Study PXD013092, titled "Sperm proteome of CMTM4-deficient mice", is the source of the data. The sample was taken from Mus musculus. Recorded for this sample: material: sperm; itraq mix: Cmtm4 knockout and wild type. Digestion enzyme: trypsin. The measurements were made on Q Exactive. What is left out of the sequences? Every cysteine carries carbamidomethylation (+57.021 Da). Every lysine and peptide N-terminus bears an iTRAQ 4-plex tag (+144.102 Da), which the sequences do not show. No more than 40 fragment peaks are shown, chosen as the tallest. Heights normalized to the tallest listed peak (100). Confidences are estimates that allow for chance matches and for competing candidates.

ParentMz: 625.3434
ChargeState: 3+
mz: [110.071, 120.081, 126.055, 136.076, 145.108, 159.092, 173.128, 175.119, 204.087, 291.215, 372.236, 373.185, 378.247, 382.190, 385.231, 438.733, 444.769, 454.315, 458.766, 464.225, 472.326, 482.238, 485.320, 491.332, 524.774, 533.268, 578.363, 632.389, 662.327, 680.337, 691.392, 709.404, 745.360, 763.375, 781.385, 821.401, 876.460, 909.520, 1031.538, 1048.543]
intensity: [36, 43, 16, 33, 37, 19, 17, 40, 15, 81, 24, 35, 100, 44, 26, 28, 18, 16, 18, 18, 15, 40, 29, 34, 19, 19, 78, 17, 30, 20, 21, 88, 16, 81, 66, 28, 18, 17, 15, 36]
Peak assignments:
y1 291.215
y2 378.247
y3 491.332
y4 578.363
y5 709.404
y7 909.520
b3 482.238
b5 680.337
b6 781.385
y5-H2O 691.392
b3-H2O 464.225
b5-H2O 662.327
b6-H2O 763.375
b7-H2O 876.460
b9-H2O 1048.543
immonium Y 136.076
whole tag 145.108
Proposed peptide: YSSPTTIATVMSLSK (high, 99%)
PTMs: only the fixed ones; Molecular formula: C77[13C]6H140N18[15N]2O26S; Calculated mass: 1873.0110 Da; Mass error: -1.4 ppm; Share of listed intensity explained: 59%; Residues the ladder does not order: Y1-S3, P4-T5, I7-A8, T9-V10